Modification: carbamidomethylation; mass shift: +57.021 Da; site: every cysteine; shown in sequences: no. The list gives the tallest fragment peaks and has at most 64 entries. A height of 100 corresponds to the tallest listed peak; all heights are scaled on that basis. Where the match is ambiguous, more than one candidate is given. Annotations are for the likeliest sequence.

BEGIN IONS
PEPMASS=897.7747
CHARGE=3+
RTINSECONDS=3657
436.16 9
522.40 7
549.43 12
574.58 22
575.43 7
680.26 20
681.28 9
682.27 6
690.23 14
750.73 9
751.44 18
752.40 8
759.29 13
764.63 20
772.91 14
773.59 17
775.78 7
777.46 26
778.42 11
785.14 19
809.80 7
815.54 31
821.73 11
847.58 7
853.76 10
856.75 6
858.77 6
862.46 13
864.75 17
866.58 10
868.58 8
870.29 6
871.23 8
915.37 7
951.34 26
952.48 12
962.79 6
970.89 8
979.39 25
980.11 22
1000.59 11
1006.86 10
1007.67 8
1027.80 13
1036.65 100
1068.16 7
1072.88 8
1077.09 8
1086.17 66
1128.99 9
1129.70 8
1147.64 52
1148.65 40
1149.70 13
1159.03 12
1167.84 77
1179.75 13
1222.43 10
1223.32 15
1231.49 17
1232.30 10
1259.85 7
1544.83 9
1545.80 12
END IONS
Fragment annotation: y_3+ (436.16), b_4+ (522.40), y_4+ (549.43), y_10++ (574.58), y_5+ (680.26), y_5+ 13C (681.28), y_6+ (751.44), y_6+ 13C (752.40), b_14++ (772.91), b_15++ (821.73), y_15++ or y_23+++ (864.75), b_16++ (871.23), y_16++ (915.37), y_8+ (951.34), y_8+ 13C (952.48), b_18++ (970.89), y_18++ (979.39), b_19++ (1006.86), b_21++ (1128.99), y_10-H2O+ (1129.70), y_10+ (1147.64), y_10+ 13C (1148.65), y_22++ (1231.49), b_14+ (1544.83)
Assignment: VMQYVNGATTTHQLPVAEAMLTCR (99%)
Modifications: only the fixed ones
Elemental formula: C114H187N33O36S3
Calculated monoisotopic mass: 2690.2979 Da
Precursor error: +1.6 ppm
Cleavages seen: 11 of 23
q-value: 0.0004
Observed mass: 2690.302 Da

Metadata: The study's record names Mus musculus and Rattus norvegicus. Sample conditions: material: brain membrane fraction; treatment: affinity purification with anti-NRX1-3; method: Orbitrap Elite, CID top10. Digestion was done with trypsin. Tandem mass spectra were obtained by CID. MS2 resolution: low (0.5 m/z tolerance).